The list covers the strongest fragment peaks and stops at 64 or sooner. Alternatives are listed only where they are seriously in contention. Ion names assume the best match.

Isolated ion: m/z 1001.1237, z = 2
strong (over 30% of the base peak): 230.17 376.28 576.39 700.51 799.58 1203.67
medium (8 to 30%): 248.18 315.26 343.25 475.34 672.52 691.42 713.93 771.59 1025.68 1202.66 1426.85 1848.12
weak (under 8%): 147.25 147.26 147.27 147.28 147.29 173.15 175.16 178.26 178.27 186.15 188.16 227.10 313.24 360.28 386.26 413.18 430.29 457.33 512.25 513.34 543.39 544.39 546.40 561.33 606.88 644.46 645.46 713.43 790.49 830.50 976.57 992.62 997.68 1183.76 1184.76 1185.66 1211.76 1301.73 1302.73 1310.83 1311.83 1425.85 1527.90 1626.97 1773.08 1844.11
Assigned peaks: 230.17 cleaved tag | 700.51 b2 | 799.58 b3 | 376.28 y1 | 576.39 y3 | 672.52 a2 | 771.59 a3 | 1202.66 y8 | 343.25 b1 | 691.42 y4 | 315.26 a1 | 475.34 y2 | 1025.68 b5 | 1425.85 b8 | 976.57 y6 | 713.43 b8^2 | 1211.76 b6 | 413.18 int. PEW | 457.33 y2-18 | 790.49 y5 | 513.34 b5^2 | 227.10 int. PE | 997.68 a5 | 1183.76 a6 | 1311.83 b7 M+1 | 1301.73 y9 | 1310.83 b7 | 992.62 p-17^2 | 512.25 int. VPEW
Putative peptide: [TMT6plex]-LK[TMT6plex]VPEWVDTVK[TMT6plex]
Posterior probability: 99%
Share of listed intensity explained: 69%
Backbone bonds with an ion: 9 of 10
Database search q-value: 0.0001
Observed mass: 2000.233 Da
Residues the ladder does not order: P4-E5

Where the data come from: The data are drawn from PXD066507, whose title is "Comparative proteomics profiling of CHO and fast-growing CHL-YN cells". Sample organism: Cricetulus griseus. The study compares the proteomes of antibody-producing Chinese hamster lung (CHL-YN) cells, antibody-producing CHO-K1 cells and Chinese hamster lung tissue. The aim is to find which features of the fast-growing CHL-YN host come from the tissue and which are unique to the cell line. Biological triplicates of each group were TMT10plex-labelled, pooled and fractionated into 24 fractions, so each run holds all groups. Sample details: tmt channels: CHO-K1-IgG cells, CHL-YN-IgG cells, lung tissue (triplicates); fraction: 24. Proteolysis: trypsin. The measurements used Orbitrap Fusion Lumos as the mass spectrometer and HCD for fragmentation.